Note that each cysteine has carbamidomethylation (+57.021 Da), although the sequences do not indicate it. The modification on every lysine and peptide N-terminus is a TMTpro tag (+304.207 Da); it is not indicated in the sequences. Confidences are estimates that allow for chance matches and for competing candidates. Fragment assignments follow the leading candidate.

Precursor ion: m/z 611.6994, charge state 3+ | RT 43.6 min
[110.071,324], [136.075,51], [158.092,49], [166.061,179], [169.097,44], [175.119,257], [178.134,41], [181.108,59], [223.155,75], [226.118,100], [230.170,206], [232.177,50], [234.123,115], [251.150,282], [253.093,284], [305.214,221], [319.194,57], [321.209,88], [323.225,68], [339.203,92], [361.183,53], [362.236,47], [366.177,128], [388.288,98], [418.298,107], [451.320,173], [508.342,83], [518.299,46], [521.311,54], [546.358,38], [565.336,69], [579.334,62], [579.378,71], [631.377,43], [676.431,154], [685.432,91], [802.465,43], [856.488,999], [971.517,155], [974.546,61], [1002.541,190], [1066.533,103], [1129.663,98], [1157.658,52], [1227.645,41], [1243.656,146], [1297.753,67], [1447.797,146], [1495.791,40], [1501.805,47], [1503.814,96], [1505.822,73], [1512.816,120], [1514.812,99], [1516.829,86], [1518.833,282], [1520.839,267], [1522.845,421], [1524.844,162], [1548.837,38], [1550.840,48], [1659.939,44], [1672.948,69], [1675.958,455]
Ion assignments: 451.320 (y1+), 508.342 (y2+), 579.378 (y3+), 676.431 (y4+), 418.298 (b1+), 546.358 (b2+), 1157.658 (b7+), 579.334 (b7++), 685.432 (b3-NH3+), 1129.663 (a7+), 305.214 (tag ion)
Top hit: IQRPTQEPAGK
Conf.: good, 90%
Other contenders: none close
Theoretical neutral mass: 1832.0765 Da | Precursor mass error: -0.1 ppm | From protein: Inactive tyrosine-protein kinase PEAK1 (Peak1, Q69Z38) | Protein positions: 731-741 | Neutral mass: 1832.076 Da

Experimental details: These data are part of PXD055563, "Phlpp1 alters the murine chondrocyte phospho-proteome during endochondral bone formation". The sample is from Mus musculus. Sample details: material: chondrocytes; extract: total protein (unenriched); fraction: 07. Protease for the digest: trypsin. The mass spectrometer was Orbitrap Fusion Lumos.